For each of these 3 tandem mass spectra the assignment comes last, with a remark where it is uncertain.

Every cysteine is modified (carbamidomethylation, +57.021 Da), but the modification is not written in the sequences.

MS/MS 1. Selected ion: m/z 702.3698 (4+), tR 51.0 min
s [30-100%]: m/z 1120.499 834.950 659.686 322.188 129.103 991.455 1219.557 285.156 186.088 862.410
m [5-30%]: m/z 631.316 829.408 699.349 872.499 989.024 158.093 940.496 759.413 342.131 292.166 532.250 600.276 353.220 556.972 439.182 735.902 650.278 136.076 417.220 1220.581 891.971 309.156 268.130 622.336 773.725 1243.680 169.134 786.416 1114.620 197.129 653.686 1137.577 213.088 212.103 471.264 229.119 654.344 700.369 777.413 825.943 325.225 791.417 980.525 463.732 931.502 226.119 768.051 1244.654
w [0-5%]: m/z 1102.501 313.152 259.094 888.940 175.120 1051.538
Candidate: YKPVPDEPPNPTN(deam)IEEILKRVRSN (30%) / YKPVPDEPPN(deam)PTNIEEILKRVRSN (25%) / YKPVPDEPPNPTNIEEILKRVRSN(deam) (25%) / YKPVPDEPPNPTNIEEILKRVRSN selected as M+1 (10%)
Assignments, assuming the first: 136.076 = Y immonium, 292.166 = b2, 463.732 = b8^2, 471.264 = b4-NH3, 700.369 = b6, 773.725 = y20^3, 829.408 = b7, 980.525 = y17-H2O^2, 1137.577 = b10

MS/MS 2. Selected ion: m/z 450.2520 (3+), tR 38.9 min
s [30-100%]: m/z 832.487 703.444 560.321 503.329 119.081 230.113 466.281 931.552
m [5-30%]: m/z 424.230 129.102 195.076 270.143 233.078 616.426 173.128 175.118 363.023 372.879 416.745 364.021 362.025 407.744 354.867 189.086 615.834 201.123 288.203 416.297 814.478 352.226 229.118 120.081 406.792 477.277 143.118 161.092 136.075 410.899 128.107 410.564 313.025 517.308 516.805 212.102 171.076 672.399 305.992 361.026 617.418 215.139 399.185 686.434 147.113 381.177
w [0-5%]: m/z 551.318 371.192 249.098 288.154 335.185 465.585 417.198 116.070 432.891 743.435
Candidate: TQSTVESLSKRI (99%)
Monoisotopic mass: 1347.7358 Da; Intensity explained: 60%
Assignments: 161.092 = ST-CO internal, 171.076 = ST-H2O internal, 173.128 = TV-CO internal, 189.086 = ST internal, 201.123 = TV internal, 212.102 = b2-H2O, 229.118 = VE internal, 230.113 = b2, 270.143 = STV-H2O internal, 288.154 = STV internal, 288.203 = y2, 352.226 = y6^2, 407.744 = y7-H2O^2, 416.297 = y3, 416.745 = y7^2, 417.198 = STVE internal, 466.281 = y8^2, 503.329 = y4, 516.805 = y9^2, 517.308 = y9^2 M+1, 551.318 = y10-H2O^2, 560.321 = y10^2, 615.834 = y11-NH3^2, 703.444 = y6, 814.478 = y7-H2O, 832.487 = y7, 931.552 = y8

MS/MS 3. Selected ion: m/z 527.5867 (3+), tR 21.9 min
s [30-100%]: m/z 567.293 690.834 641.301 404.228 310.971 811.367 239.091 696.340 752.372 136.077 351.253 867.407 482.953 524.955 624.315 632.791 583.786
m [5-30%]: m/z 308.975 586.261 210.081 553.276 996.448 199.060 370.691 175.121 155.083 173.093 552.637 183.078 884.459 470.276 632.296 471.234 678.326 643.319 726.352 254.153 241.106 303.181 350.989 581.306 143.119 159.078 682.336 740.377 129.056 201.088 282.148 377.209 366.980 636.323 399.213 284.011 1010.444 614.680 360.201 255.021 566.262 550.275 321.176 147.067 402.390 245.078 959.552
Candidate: Q(deam)AVDRAQDEYTQR (99%)
Monoisotopic mass: 1579.7227 Da; Intensity explained: 58%
Assignments: 136.077 = Y immonium, 173.093 = a2, 175.121 = y1, 183.078 = b2-H2O, 201.088 = b2, 245.078 = DE internal, 282.148 = b3-H2O, 303.181 = y2, 404.228 = y3, 471.234 = DRAQ internal, 553.276 = b5-H2O, 567.293 = y4, 583.786 = y9^2, 624.315 = b6-H2O, 632.296 = y10-H2O^2, 632.791 = y10-NH3^2, 641.301 = y10^2, 678.326 = y5-H2O, 690.834 = y11^2, 696.340 = y5, 726.352 = y12^2, 752.372 = b7-H2O, 811.367 = y6, 867.407 = b8-H2O, 996.448 = b9-H2O

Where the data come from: In terms of species, the sample is from Homo sapiens. Method used for fragmentation: HCD.